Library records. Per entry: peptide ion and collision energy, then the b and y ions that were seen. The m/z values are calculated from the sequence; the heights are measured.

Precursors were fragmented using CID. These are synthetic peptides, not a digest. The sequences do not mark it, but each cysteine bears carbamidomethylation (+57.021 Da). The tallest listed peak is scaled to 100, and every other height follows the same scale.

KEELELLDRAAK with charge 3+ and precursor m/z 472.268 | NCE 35
BEGIN PEAKS
[147.113,10] "y1"
[223.148,20] "y4^2"
[337.203,15] "y6^2"
[371.703,25] "b6^2"
[387.187,15] "b3"
[393.745,50] "y7^2"
[428.245,65] "b7^2"
[445.288,30] "y4"
[458.267,45] "y8^2"
[500.271,10] "b4"
[514.809,10] "y9^2"
[560.315,40] "y5"
[579.330,100] "y10^2"
[599.327,20] "b10^2"
[629.314,25] "b5"
[634.846,70] "b11^2"
[643.851,35] "y11^2"
[673.399,25] "y6"
[742.398,25] "b6"
[786.483,5] "y7"
[970.509,10] "b8"
END PEAKS

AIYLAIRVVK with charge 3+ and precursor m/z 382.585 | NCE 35
BEGIN PEAKS
[185.128,7] "b2"
[343.240,2] "y6^2"
[399.782,4] "y7^2"
[481.313,100] "y8^2"
[537.855,2] "y9^2"
END PEAKS

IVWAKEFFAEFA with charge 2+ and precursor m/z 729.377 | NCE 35
BEGIN PEAKS
[213.160,2] "b2"
[237.123,21] "y2"
[366.166,8] "y3"
[399.239,6] "b3"
[437.203,14] "y4"
[470.276,10] "b4"
[546.797,3] "b9^2"
[584.271,30] "y5"
[598.371,8] "b5"
[611.319,54] "b10^2"
[623.301,39] "y10^2"
[672.835,3] "y11^2"
[684.853,100] "b11^2"
[860.383,5] "y7"
[874.482,50] "b7"
[988.477,13] "y8"
[1021.551,50] "b8"
[1059.515,11] "y9"
[1092.588,30] "b9"
[1221.630,80] "b10"
[1245.594,24] "y10"
END PEAKS

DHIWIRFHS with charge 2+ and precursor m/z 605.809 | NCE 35
BEGIN PEAKS
[243.109,4] "y2"
[253.093,38] "b2"
[330.185,4] "y5^2"
[366.177,32] "b3"
[390.177,4] "y3"
[411.224,2] "b6^2"
[479.767,9] "y7^2"
[484.759,4] "b7^2"
[546.278,23] "y4"
[548.296,92] "y8^2"
[552.257,53] "b4"
[553.288,100] "b8^2"
[659.362,17] "y5"
[665.341,9] "b5"
[821.442,6] "b6"
[845.442,70] "y6"
[958.526,32] "y7"
[968.510,9] "b7"
END PEAKS

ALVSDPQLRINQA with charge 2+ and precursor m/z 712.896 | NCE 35
BEGIN PEAKS
[218.114,2] "y2"
[284.197,8] "b3"
[332.156,9] "y3"
[371.229,4] "b4"
[445.241,4] "y4"
[470.272,6] "y8^2"
[486.256,17] "b5"
[527.786,2] "y9^2"
[571.302,12] "y10^2"
[601.342,20] "y5"
[604.343,7] "b11^2"
[620.836,29] "y11^2"
[668.373,100] "b12^2"
[677.378,5] "y12^2"
[824.451,16] "b8"
[842.484,2] "y7"
[939.537,58] "y8"
[980.552,14] "b9"
[1054.564,13] "y9"
[1093.636,35] "b10"
[1141.596,22] "y10"
[1207.679,17] "b11"
[1240.664,3] "y11"
END PEAKS

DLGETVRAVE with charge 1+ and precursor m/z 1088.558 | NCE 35
BEGIN PEAKS
[573.336,1] "y5"
[674.383,10] "y6"
[771.400,7] "b7"
[842.437,5] "b8"
[860.447,3] "y8"
[941.505,14] "b9"
[973.531,100] "y9"
END PEAKS

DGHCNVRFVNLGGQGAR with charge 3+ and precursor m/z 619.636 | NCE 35
BEGIN PEAKS
[292.598,8] "b5^2"
[303.178,3] "y3"
[310.115,8] "b3"
[329.685,1] "y7^2"
[386.707,1] "y8^2"
[420.182,8] "b7^2"
[431.236,3] "y4"
[470.145,4] "b4"
[488.258,9] "y5"
[493.717,9] "b8^2"
[543.251,12] "b9^2"
[545.279,42] "y6"
[584.188,13] "b5"
[587.826,26] "y11^2"
[600.272,41] "b10^2"
[637.360,7] "y12^2"
[656.814,21] "b11^2"
[658.363,17] "y7"
[683.257,5] "b6"
[685.325,12] "b12^2"
[694.381,41] "y13^2"
[713.836,4] "b13^2"
[772.406,26] "y8"
[774.397,100] "y14^2"
[777.865,4] "b14^2"
[806.376,5] "b15^2"
[839.358,1] "b7"
[841.894,5] "b16^2"
[842.926,5] "y15^2"
[871.474,4] "y9"
[986.426,3] "b8"
[1018.543,3] "y10"
[1085.495,1] "b9"
[1199.537,1] "b10"
END PEAKS

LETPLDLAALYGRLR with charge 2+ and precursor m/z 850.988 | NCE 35
BEGIN PEAKS
[288.203,2] "y2"
[344.182,1] "b3"
[441.234,2] "b4"
[460.277,3] "y8^2"
[501.326,5] "y4"
[516.819,66] "y9^2"
[574.333,2] "y10^2"
[664.389,7] "y5"
[669.345,5] "b6"
[679.401,26] "y12^2"
[729.925,100] "y13^2"
[763.932,2] "b14^2"
[777.473,5] "y6"
[782.429,1] "b7"
[794.446,3] "y14^2"
[919.547,5] "y8"
[924.504,2] "b9"
[1032.631,29] "y9"
[1147.658,1] "y10"
[1200.651,2] "b11"
[1357.795,2] "y12"
[1413.774,2] "b13"
[1526.858,6] "b14"
END PEAKS

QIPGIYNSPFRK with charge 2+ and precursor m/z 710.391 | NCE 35
BEGIN PEAKS
[242.150,2] "b2"
[547.335,2] "y4"
[589.819,100] "y10^2"
[634.367,2] "y5"
[637.338,2] "b11^2"
[646.362,2] "y11^2"
[748.410,3] "y6"
[873.446,1] "b8"
[911.473,5] "y7"
[1178.632,23] "y10"
END PEAKS

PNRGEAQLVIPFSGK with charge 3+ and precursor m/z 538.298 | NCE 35
BEGIN PEAKS
[213.116,6] "b4^2"
[268.147,8] "y5^2"
[277.638,2] "b5^2"
[291.166,16] "y3"
[313.156,8] "b6^2"
[324.689,10] "y6^2"
[368.204,18] "b3"
[377.186,56] "b7^2"
[425.226,46] "b4"
[430.766,10] "y8^2"
[433.728,90] "b8^2"
[438.235,8] "y4"
[483.262,100] "b9^2"
[494.795,2] "y9^2"
[530.313,6] "y10^2"
[554.268,12] "b5"
[625.305,12] "b6"
[648.372,90] "y6"
[701.396,4] "y13^2"
[747.440,72] "y7"
[753.364,20] "b7"
[758.418,4] "y14^2"
[860.524,26] "y8"
[866.448,14] "b8"
[965.516,10] "b9"
[1078.600,2] "b10"
END PEAKS

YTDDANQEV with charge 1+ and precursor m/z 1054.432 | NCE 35
BEGIN PEAKS
[375.187,2] "y3"
[489.230,12] "y4"
[495.172,2] "b4"
[560.267,11] "y5"
[566.209,5] "b5"
[675.294,2] "y6"
[680.252,21] "b6"
[790.321,30] "y7"
[808.311,71] "b7"
[891.369,8] "y8"
[937.353,100] "b8"
END PEAKS

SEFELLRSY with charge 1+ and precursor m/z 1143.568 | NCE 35
BEGIN PEAKS
[364.150,3] "b3"
[425.214,3] "y3"
[493.193,5] "b4"
[538.298,3] "y4"
[606.277,7] "b5"
[651.382,31] "y5"
[719.361,5] "b6"
[780.425,3] "y6"
[875.462,38] "b7"
[927.493,100] "y7"
[962.494,15] "b8"
END PEAKS

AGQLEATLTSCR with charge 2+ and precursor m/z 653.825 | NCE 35
BEGIN PEAKS
[257.124,11] "b3"
[335.150,17] "y2"
[370.208,13] "b4"
[404.703,1] "y7^2"
[422.182,66] "y3"
[499.251,23] "b5"
[523.229,100] "y4"
[525.766,3] "y9^2"
[570.288,25] "b6"
[589.795,5] "y10^2"
[618.306,5] "y11^2"
[636.313,53] "y5"
[671.336,12] "b7"
[737.361,56] "y6"
[784.420,35] "b8"
[808.398,67] "y7"
[885.468,30] "b9"
[937.441,46] "y8"
[972.500,5] "b10"
[1050.525,17] "y9"
[1132.530,3] "b11"
END PEAKS